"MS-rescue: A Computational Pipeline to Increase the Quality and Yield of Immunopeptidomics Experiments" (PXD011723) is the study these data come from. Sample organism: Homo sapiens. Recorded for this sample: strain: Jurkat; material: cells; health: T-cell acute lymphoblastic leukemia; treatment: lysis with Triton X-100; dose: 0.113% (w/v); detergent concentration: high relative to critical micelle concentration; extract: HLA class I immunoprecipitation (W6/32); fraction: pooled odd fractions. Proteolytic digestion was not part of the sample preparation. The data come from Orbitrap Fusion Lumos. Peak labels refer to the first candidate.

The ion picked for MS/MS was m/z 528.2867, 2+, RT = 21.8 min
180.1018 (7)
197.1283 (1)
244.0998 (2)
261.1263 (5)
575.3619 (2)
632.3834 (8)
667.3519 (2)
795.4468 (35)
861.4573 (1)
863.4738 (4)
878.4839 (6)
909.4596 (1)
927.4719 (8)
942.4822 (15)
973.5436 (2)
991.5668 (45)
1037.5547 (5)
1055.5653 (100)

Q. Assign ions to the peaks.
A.
| m/z | ion |
|---|---|
| 575.3619 | y_5 |
| 632.3834 | y_6 |
| 795.4468 | y_7 |
| 942.4822 | y_8 |
| 261.1263 | b_2 |
| 909.4596 | b_8 |
| 878.4839 | y_8-CH4SO |
| 197.1283 | b_2-CH4SO |
| 1055.5653 | parent |

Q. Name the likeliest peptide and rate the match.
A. LM[Oxidation]YGGSKRK - secure, 99%

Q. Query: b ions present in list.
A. b2 and b8.

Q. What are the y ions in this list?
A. y5, y6, y7 and y8.

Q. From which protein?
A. Src-like-adapter (SLA, Q13239), residues 256 to 264.